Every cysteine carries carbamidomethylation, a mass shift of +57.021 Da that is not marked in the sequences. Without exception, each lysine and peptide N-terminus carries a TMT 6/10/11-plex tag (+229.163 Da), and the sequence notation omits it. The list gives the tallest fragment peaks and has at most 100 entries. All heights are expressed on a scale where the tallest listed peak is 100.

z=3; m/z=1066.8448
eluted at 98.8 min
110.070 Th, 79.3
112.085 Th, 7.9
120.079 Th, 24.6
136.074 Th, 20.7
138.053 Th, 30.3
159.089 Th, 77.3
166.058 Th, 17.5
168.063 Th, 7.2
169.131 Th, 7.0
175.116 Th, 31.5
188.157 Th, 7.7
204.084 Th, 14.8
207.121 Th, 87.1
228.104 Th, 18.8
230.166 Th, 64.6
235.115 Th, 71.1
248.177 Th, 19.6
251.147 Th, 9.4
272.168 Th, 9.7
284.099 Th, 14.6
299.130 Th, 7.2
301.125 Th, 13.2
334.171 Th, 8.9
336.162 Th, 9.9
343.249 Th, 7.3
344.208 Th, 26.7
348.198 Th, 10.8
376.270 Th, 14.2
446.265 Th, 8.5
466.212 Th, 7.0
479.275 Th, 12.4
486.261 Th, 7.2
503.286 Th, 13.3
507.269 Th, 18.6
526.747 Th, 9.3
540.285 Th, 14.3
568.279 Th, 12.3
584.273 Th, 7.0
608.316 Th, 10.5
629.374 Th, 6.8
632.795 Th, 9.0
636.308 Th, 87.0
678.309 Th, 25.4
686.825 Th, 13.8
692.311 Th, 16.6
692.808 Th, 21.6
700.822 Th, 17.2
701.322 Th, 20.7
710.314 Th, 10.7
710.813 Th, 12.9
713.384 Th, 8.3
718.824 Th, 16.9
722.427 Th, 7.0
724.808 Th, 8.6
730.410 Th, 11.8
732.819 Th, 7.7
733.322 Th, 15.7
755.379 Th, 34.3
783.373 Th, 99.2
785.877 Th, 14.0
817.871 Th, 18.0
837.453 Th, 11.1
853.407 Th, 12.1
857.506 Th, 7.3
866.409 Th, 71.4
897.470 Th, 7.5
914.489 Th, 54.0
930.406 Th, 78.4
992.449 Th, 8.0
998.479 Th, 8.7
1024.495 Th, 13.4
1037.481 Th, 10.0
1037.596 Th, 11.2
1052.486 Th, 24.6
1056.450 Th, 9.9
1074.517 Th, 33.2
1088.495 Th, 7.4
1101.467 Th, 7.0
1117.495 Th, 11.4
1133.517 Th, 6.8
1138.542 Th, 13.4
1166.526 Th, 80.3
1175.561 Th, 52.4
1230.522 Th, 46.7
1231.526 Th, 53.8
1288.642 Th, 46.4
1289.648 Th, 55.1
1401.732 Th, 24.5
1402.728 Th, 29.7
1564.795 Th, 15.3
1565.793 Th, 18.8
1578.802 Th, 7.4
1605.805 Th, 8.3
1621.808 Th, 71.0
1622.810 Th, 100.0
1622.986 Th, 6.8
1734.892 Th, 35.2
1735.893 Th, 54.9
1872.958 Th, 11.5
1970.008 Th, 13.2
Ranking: {"NYEFM[Oxidation]WNPHLGYILTCPSNLGTGLR": "99%"}
Modified residues: oxidation on M5
Monoisotopic mass: 3197.5630 Da
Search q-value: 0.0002
From protein: Creatine kinase B-type (Ckb, Q04447)
Organism: Mus musculus
Measured neutral mass: 3197.513 Da
Residues the ladder does not order: W6-N7, P8-H9, P17-S18, N19-L20, T22-L24
Fragment assignments: 1622.81 y15 isotope | 783.37 b4 | 636.31 b3 | 1166.53 b7-CH4SO | 110.07 Imm-H | 930.41 b5 | 159.09 Imm-W | 866.41 b5-CH4SO | 1621.81 y15 | 230.17 tag ion | 1289.65 y12 isotope | 1735.89 y16 isotope | 914.49 y9 | 1231.53 b7 isotope | 1175.56 y11 | 1230.52 b7 | 1288.64 y12 | 1734.89 y16 | 755.38 a4 | 1074.52 y10 | 175.12 y1 | 1402.73 y13 isotope | 344.21 b1 | 1052.49 b6-CH4SO | 120.08 Imm-F | 1401.73 y13 | 136.07 Imm-Y | 1565.79 y14 isotope | 507.27 b2 | 817.87 b11²⁺ | 1564.80 y14 | 503.29 y5 | 479.28 a2 | 568.28 PHLGY internal | 730.41 y7 | 348.20 PHL internal | 608.32 a3 | 334.17 LGY internal | 446.27 y4 | 713.38 y7-NH3 | 112.09 Imm-R-NH3 | 732.82 b9²⁺ | 897.47 y9-NH3 | 486.26 y5-NH3 | 299.13 PSN internal

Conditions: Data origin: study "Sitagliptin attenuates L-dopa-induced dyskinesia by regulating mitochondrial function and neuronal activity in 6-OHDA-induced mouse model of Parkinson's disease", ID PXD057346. Sample origin: Mus musculus. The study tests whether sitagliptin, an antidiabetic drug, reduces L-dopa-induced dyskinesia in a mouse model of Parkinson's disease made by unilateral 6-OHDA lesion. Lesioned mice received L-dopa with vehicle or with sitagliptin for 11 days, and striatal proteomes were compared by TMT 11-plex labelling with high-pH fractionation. Experimental condition: run type: fraction series; material: striatum; mixed conditions: vehicle + L-dopa and sitagliptin + L-dopa; fraction: fraction 03. The proteins had been digested by trypsin. Run on Orbitrap Exploris 240, fragmented with HCD.